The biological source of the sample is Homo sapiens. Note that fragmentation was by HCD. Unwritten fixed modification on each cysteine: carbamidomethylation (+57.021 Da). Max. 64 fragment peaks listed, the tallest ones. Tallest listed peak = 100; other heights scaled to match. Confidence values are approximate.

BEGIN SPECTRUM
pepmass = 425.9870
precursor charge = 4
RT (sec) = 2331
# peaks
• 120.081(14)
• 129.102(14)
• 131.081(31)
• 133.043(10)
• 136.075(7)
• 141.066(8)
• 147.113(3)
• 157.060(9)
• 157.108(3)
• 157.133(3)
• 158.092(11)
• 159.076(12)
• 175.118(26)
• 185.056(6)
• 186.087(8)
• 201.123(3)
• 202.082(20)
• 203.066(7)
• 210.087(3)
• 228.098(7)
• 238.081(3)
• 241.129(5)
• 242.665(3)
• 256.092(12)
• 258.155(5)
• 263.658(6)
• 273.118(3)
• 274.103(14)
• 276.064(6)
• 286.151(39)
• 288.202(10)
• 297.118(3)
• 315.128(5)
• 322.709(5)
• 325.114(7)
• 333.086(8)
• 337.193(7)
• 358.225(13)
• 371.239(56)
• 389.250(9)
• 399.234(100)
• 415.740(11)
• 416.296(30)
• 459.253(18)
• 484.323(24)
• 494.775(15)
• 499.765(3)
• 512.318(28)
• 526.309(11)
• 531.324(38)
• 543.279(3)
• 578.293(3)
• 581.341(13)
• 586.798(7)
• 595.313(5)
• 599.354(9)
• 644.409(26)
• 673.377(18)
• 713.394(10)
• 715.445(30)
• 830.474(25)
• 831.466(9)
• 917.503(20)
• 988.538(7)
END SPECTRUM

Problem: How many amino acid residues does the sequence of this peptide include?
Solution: It has 15 residues.

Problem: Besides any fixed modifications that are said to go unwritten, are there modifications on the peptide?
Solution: No, there is none to report.

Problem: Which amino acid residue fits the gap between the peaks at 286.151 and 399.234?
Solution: That is a gap of 113.083, so it matches leucine or isoleucine (L/I) (residue mass 113.084).

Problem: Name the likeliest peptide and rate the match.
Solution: RELISNASDALDKIR (99%)

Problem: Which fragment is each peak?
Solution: 131.081 is int AS-CO; 141.066 is int AS-H2O; 157.108 is y1-H2O; 158.092 is y1-NH3; 159.076 is int AS; 175.118 is y1; 185.056 is int SD-H2O; 186.087 is int NA; 201.123 is int IS; 202.082 is int SN; 203.066 is int SD; 256.092 is int ASD-H2O; 258.155 is a2; 273.118 is int SNA; 274.103 is int ASD; 286.151 is b2; 288.202 is y2; 322.709 is y5^2; 358.225 is y6^2; 371.239 is a3; 399.234 is b3; 415.740 is y7^2; 416.296 is y3; 459.253 is y8^2; 484.323 is a4; 494.775 is y9^2; 512.318 is b4; 531.324 is y4; 543.279 is y10-NH3^2; 581.341 is b5-H2O; 586.798 is y11-NH3^2; 595.313 is y11^2; 599.354 is b5; 644.409 is y5; 713.394 is b6; 715.445 is y6; 830.474 is y7; 917.503 is y8; 988.538 is y9